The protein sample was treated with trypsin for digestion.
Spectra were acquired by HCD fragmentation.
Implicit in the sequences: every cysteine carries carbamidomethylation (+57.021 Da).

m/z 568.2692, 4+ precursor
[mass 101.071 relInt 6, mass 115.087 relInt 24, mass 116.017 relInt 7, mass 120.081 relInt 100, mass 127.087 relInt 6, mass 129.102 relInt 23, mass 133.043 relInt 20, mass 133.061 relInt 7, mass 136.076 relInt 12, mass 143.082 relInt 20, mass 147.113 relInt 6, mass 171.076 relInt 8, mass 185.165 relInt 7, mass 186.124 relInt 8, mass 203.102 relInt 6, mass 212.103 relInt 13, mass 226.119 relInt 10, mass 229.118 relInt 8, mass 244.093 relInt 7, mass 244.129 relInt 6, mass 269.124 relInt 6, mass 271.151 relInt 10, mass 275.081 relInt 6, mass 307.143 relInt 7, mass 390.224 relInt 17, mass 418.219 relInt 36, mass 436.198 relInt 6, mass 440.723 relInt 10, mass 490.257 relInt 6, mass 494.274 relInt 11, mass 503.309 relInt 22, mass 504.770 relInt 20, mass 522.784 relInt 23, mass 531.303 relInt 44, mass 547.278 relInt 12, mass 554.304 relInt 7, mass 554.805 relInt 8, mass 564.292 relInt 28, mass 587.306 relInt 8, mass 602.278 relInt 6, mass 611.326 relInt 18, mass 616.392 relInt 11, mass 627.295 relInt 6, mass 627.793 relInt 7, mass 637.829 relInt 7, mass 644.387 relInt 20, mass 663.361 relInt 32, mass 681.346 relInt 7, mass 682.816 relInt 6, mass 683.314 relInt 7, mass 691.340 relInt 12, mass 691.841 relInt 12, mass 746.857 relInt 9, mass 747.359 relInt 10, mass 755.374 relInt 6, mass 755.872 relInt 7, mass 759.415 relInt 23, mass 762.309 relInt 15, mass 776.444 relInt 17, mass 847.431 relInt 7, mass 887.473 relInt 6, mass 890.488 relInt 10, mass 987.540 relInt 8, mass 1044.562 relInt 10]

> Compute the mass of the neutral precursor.
Applying (m/z − 1.00728) × 4 yields 2269.048 Da.

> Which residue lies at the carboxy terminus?
It is lysine (K).

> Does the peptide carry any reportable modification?
Negative.

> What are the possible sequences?
AADKDTCFSTEGPNLVTRCK
Match confidence: confident

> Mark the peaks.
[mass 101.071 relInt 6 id unassigned, mass 115.087 relInt 24 id a2, mass 116.017 relInt 7 id unassigned, mass 120.081 relInt 100 id Imm-F, mass 127.087 relInt 6 id unassigned, mass 129.102 relInt 23 id y1-H2O, mass 133.043 relInt 20 id Imm-C(cam), mass 133.061 relInt 7 id unassigned, mass 136.076 relInt 12 id unassigned, mass 143.082 relInt 20 id b2, mass 147.113 relInt 6 id y1, mass 171.076 relInt 8 id unassigned, mass 185.165 relInt 7 id unassigned, mass 186.124 relInt 8 id unassigned, mass 203.102 relInt 6 id unassigned, mass 212.103 relInt 13 id int. PN, mass 226.119 relInt 10 id unassigned, mass 229.118 relInt 8 id unassigned, mass 244.093 relInt 7 id unassigned, mass 244.129 relInt 6 id int. DK, mass 269.124 relInt 6 id int. GPN, mass 271.151 relInt 10 id unassigned, mass 275.081 relInt 6 id unassigned, mass 307.143 relInt 7 id y2, mass 390.224 relInt 17 id unassigned, mass 418.219 relInt 36 id unassigned, mass 436.198 relInt 6 id unassigned, mass 440.723 relInt 10 id unassigned, mass 490.257 relInt 6 id unassigned, mass 494.274 relInt 11 id y8 2+, mass 503.309 relInt 22 id unassigned, mass 504.770 relInt 20 id unassigned, mass 522.784 relInt 23 id y9 2+, mass 531.303 relInt 44 id unassigned, mass 547.278 relInt 12 id unassigned, mass 554.304 relInt 7 id unassigned, mass 554.805 relInt 8 id unassigned, mass 564.292 relInt 28 id y4, mass 587.306 relInt 8 id y10 2+, mass 602.278 relInt 6 id b6, mass 611.326 relInt 18 id unassigned, mass 616.392 relInt 11 id unassigned, mass 627.295 relInt 6 id unassigned, mass 627.793 relInt 7 id unassigned, mass 637.829 relInt 7 id y11 2+, mass 644.387 relInt 20 id unassigned, mass 663.361 relInt 32 id y5, mass 681.346 relInt 7 id y12 2+, mass 682.816 relInt 6 id unassigned, mass 683.314 relInt 7 id unassigned, mass 691.340 relInt 12 id unassigned, mass 691.841 relInt 12 id unassigned, mass 746.857 relInt 9 id unassigned, mass 747.359 relInt 10 id unassigned, mass 755.374 relInt 6 id unassigned, mass 755.872 relInt 7 id unassigned, mass 759.415 relInt 23 id y6-NH3, mass 762.309 relInt 15 id b7, mass 776.444 relInt 17 id y6, mass 847.431 relInt 7 id unassigned, mass 887.473 relInt 6 id unassigned, mass 890.488 relInt 10 id y7, mass 987.540 relInt 8 id y8, mass 1044.562 relInt 10 id y9]